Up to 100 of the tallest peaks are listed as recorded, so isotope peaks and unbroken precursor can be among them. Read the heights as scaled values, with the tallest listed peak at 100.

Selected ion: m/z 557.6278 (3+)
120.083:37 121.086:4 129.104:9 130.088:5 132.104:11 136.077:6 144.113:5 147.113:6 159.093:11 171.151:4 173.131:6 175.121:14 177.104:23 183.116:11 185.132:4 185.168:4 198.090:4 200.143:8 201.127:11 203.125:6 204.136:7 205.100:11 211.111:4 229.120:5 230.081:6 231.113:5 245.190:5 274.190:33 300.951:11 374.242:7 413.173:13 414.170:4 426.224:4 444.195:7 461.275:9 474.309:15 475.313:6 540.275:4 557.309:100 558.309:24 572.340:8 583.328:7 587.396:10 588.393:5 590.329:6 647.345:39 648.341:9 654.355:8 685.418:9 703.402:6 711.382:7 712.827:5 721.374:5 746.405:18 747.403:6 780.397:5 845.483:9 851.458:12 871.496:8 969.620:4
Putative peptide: GFEFTLMVVGESGLGK, 0.99
Precursor mass error: +13.8 ppm; Matched intensity: 30%; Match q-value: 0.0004; Measured neutral mass: 1669.862 Da; Order not shown by the fragments: G1-F2, E3-M7, G13-L14
Explained peaks: y1 +K = 147.11 | y2 +G = 204.14 | y4 +GL = 374.24 | y5 +S = 461.28 | y6 +E = 590.33 | y7 +G = 647.35 | y8 +V = 746.41 | y9 +V = 845.48 | b2 +GF = 205.10 | y1-H2O = 129.10 | y1-NH3 = 130.09 | a2 = 177.10 | imm(F) = 120.08 | imm(F) isotope = 121.09 | y8 isotope = 747.40

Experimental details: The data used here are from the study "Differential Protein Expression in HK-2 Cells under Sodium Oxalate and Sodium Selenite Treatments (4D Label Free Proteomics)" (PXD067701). The sample comes from Homo sapiens. Protease: trypsin. Instrument used: Q Exactive. Fragmentation used: HCD.